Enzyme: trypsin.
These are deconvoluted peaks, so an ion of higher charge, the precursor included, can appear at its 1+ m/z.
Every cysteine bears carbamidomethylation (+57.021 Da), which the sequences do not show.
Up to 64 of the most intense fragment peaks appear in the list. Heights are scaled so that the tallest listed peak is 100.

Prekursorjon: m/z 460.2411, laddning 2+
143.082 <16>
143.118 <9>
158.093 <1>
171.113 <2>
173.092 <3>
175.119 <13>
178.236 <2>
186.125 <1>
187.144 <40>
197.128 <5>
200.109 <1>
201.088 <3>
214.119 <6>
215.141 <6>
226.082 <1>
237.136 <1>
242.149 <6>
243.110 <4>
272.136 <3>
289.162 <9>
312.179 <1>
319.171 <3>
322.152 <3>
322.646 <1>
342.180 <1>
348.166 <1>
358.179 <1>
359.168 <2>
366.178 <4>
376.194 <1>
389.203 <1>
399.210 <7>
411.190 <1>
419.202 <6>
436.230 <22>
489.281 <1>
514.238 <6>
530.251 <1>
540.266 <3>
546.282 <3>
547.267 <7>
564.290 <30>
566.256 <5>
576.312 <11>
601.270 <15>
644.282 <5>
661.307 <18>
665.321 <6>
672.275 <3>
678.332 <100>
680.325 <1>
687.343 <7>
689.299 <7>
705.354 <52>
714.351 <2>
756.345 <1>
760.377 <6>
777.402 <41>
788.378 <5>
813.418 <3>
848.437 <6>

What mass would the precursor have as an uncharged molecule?
918.468 Da; that is (m/z − 1.00728) times 2.

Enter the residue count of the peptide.
Its length is 8 residues.

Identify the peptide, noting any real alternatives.
AAVNQFNR
Estimated confidence: almost certain, 99%
Alternatives: n/a

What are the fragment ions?
mz,ion
678.332,y5+
777.402,y6+
564.290,y4+
436.230,y3+
661.307,y5-NH3+
143.082,b2+
175.119,y1+
289.162,y2+
143.118,internal AV-CO
547.267,y4-NH3+
242.149,b3+
419.202,y3-NH3+
848.437,y7+
214.119,internal VN
760.377,y6-NH3+
243.110,internal NQ
272.136,y2-NH3+
546.282,y4-H2O+
171.113,internal AV
158.093,y1-NH3+
186.125,internal VN-CO
389.203,y6++
342.180,internal VNQ

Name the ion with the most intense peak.
The ion observed at m/z 678.332 is y5+. It represents the last 5 residues (NQFNR), charge 1+.